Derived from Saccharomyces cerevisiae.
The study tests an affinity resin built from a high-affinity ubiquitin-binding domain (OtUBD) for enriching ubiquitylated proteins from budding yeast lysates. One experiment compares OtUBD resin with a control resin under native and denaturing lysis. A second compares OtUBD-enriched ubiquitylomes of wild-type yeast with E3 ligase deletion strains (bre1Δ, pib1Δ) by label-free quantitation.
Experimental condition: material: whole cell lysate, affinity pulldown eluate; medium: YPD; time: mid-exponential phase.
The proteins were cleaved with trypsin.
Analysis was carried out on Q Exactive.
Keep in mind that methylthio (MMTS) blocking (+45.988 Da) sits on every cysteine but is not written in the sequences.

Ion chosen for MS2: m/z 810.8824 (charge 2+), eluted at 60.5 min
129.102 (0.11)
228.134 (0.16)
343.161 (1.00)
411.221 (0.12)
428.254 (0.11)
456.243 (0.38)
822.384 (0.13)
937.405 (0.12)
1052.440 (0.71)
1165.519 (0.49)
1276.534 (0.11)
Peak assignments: 129.102 = y1-H2O, 228.134 = b2, 343.161 = b3, 456.243 = b4, 822.384 = y7, 937.405 = y8, 1052.440 = y9, 1165.519 = y10
Candidates, best first:
- INDLIDDSEEDSKK 0.90
Modifications: none; Precursor error: -1.5 ppm; Matched intensity: 90%; Backbone bonds with an ion: 6 of 13; From protein: Elongator complex protein 2 (ELP2, P42935); Position in protein: 237-250; Protein's organism: Saccharomyces cerevisiae; Order taken from the database: I1-N2, S8-K14